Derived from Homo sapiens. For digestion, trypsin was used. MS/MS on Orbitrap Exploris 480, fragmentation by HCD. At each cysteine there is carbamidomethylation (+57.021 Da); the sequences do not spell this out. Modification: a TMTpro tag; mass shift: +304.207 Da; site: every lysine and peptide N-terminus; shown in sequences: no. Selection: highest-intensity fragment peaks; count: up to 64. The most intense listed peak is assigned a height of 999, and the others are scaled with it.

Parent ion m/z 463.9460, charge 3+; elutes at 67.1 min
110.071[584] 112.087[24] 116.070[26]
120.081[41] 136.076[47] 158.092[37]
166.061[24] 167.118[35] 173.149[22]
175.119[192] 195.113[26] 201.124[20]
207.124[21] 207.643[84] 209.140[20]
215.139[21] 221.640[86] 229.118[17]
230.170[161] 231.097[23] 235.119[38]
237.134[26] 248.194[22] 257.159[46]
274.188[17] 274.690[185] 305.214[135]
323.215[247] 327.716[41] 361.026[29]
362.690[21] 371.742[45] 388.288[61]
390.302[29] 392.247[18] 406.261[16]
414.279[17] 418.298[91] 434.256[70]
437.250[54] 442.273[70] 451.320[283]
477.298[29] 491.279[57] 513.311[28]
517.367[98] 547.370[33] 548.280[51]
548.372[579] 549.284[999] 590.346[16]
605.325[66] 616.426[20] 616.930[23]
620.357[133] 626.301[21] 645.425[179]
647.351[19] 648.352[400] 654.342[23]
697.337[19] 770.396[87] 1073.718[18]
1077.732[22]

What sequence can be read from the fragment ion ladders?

Given a precursor m/z of 463.9460 and a charge of 3+, the neutral mass equals 1388.816 Da.

y ladder, starting at 19.018 for water plus a proton, read from the C-terminus:
y1 451.320: +432.302 = K(+304.21)
y2 548.372: +97.052 = P
y3 645.425: +97.053 = P
Going from the last y ion to the whole peptide (MH+): 744.40 = unidentified residues

Starting from a proton (1.007), the b series reads from the N-terminus:
b1 434.256: +433.249 = E with the terminal +304.21
b2 549.284: +115.028 = D
b3 648.352: +99.068 = V

Given the precursor mass, the b ion at 648.352 and the y ion at 645.425 break bonds that are 97.05 apart: P

With a calculated mass of 1388.816 Da, EDVPPPK is the matched peptide.

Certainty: 0.99
Labelled peaks: 451.320 y1 | 548.372 y2 | 274.690 y2²⁺ | 645.425 y3 | 323.215 y3²⁺ | 371.742 y4²⁺ | 434.256 b1 | 549.284 b2 | 648.352 b3 | 406.261 a1 | 620.357 a3 | 167.118 internal PP-CO | 195.113 internal PP | 305.214 whole tag